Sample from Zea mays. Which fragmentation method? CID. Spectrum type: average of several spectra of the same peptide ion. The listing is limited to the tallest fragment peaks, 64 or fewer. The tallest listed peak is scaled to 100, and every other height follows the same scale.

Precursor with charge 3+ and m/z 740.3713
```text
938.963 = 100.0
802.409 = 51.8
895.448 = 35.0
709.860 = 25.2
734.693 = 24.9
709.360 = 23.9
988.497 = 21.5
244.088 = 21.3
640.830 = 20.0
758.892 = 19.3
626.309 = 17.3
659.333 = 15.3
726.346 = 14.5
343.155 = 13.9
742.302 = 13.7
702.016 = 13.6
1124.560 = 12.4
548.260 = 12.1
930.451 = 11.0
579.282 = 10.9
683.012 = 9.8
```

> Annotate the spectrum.
579.282 y5+ | 726.346 y6+ +F | 1124.560 y10+ | 640.830 y11++ +R | 709.360 y12++ +H | 758.892 y13++ +V | 802.409 y14++ +S | 895.448 y15++ +W | 938.963 y16++ +S | 988.497 y17++ +V | 659.333 y17+++ | 683.012 y18+++ +A | 702.016 y19+++ +G | 244.088 b3+ +DGA | 343.155 b4+ +V | 548.260 b10++ | 930.451 y16-NH3++ | 734.693 precursor-NH3+++ | 709.860 y12++ iso1

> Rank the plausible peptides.
DGAVSWSVHRPTTVFGYSPR, probability 99%